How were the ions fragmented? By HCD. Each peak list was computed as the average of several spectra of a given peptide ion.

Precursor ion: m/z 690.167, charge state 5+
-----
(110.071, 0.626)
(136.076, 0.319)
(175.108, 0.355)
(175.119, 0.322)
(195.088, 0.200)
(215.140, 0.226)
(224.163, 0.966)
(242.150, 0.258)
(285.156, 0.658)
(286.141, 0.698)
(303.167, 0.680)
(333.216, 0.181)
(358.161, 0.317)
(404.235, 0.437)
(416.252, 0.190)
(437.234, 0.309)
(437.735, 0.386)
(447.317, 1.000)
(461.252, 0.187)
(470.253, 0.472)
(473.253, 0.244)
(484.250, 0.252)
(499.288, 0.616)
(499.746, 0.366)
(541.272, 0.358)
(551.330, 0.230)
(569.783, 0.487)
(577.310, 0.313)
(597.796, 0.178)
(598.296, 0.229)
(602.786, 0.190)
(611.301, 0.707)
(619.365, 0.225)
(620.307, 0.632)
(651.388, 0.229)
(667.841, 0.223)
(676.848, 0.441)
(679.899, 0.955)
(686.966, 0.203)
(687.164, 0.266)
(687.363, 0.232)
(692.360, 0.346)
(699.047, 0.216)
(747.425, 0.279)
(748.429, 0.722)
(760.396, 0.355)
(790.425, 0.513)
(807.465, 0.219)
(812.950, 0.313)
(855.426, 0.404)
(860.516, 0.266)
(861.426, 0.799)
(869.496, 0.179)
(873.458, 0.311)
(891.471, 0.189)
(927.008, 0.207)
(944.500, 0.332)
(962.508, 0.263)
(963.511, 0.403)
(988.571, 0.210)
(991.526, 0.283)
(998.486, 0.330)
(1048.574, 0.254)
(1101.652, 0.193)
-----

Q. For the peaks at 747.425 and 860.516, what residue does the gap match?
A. Measured gap 113.091 versus residue mass 113.084: a match to leucine or isoleucine (L/I).

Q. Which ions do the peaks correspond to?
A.
mz,ion
110.071,imm H
175.119,y1
195.088,int HG
215.140,int TI
224.163,y2²⁺
242.150,int IQ
358.161,int IED
404.235,b4²⁺
447.317,y2
484.250,b5²⁺
499.288,y12³⁺
541.272,b6²⁺
551.330,y8²⁺
569.783,b7²⁺
611.301,b8-H2O²⁺
619.365,y4
620.307,b8²⁺
651.388,y10²⁺
667.841,b9-H2O²⁺
676.848,b9²⁺
679.899,y11²⁺
699.047,y17³⁺
747.425,y5
748.429,y12²⁺
807.465,b4
812.950,y13²⁺
855.426,b12²⁺
860.516,y6
869.496,y14²⁺
927.008,y15²⁺
988.571,y7
991.526,y16²⁺
1101.652,y8

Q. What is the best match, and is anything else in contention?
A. (itraq4)-K(itraq4)EFNC(cam)NGTIIEDIEHGSIIQLQGDK(itraq4)R
Certainty: confident

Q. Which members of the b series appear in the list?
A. b4, b5, b6, b7, b8, b9 and b12.